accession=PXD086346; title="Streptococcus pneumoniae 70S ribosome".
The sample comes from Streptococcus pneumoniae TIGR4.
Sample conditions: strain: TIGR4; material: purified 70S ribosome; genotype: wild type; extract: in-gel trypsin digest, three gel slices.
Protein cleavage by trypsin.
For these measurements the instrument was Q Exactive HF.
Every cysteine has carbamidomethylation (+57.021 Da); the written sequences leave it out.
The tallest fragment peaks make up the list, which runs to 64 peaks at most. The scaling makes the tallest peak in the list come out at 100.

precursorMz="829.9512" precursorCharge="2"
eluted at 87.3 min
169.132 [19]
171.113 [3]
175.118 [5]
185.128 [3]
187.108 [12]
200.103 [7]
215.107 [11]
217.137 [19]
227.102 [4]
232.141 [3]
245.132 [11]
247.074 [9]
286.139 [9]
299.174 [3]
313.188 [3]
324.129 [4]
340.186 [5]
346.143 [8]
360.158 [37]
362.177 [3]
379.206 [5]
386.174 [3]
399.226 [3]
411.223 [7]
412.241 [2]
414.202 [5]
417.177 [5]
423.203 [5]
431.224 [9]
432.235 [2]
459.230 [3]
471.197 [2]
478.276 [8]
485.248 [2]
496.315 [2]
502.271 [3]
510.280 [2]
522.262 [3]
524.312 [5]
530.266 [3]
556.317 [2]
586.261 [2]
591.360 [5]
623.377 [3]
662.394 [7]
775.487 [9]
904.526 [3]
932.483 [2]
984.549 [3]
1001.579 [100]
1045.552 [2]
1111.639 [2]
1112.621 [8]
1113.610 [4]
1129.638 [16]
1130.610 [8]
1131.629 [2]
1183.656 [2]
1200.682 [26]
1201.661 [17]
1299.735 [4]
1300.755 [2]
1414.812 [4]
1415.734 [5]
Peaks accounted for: int VA (171.113), y1+ (175.118), int LA (185.128), int AQ (200.103), a2+ (217.137), int PE (227.102), y2+ (232.141), b2+ (245.132), int MD (247.074), int DVA (286.139), int VAQ (299.174), int PEL (340.186), int MDV (346.143), b3+ (360.158), y3-NH3+ (362.177), y3+ (379.206), int PELA (411.223), int DVAQ (414.202), int MDVA (417.177), b4+ (459.230), y4+ (478.276), a5+ (502.271), b5+ (530.266), y10-H2O++ (556.317), y5+ (591.360), int PELAIV (623.377), y6+ (662.394), y7+ (775.487), y8+ (904.526), y9-NH3+ (984.549), y9+ (1001.579), y10-H2O+ (1111.639), y10-NH3+ (1112.621), y10+ (1129.638), y11-NH3+ (1183.656), y11+ (1200.682), y12+ (1299.735)
Best hit: LMDVAQPELAIVFGR [very strong]
Calculated monoisotopic mass: 1657.8862 Da
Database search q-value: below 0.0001
Protein match: DEAD-box ATP-dependent RNA helicase CshA (cshA, P0A4D7)
Protein positions: 233-247
Protein's organism: Streptococcus pneumoniae
Precursor neutral mass: 1657.888 Da